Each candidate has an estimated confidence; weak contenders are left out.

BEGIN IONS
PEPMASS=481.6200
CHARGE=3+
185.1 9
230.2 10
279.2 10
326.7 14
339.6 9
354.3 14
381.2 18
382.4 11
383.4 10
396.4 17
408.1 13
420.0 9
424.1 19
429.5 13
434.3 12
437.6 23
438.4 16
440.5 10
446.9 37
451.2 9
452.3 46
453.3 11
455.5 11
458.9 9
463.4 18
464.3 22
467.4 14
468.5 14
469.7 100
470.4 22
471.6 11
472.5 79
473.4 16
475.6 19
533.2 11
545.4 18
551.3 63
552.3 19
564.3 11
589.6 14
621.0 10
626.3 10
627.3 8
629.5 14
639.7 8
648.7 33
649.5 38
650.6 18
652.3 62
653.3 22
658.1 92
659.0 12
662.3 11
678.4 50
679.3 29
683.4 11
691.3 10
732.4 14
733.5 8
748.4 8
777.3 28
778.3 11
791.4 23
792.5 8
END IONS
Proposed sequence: KGPAPLNLTVAPHK
Assignment confidence: very strong, 99%
Competing matches: none
Modifications: none; Monoisotopic mass: 1441.8405 Da; Share of listed intensity explained: 43%; Backbone bonds with an ion: 11 of 13; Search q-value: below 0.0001; Order not fixed by the main ion series: P3-A4, P12-H13
Interpreted peaks: 339.6 (b(7)^2) | 381.2 (y(3)) | 396.4 (b(8)^2) | 440.5 (y(8)^2) | 446.9 (b(9)^2) | 451.2 (b(5)) | 452.3 (y(4)) | 453.3 (y(4) M+1) | 545.4 (y(10)^2) | 551.3 (y(5)) | 552.3 (y(5) M+1) | 564.3 (b(6)) | 629.5 (y(12)^2) | 639.7 (b(13)-H2O^2) | 648.7 (b(13)^2) | 652.3 (y(6)) | 653.3 (y(6) M+1) | 658.1 (y(13)^2) | 678.4 (b(7)) | 791.4 (b(8)) | 792.5 (b(8) M+1)

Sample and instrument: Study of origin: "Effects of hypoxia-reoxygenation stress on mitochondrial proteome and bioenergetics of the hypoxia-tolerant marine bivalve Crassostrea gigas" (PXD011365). Origin (species): Magallana gigas. Sample conditions: material: gill mitochondria; extract: phosphoprotein-enriched mitochondrial proteins. enzyme=trypsin. The fragment scans are low resolution (about ±0.5 m/z).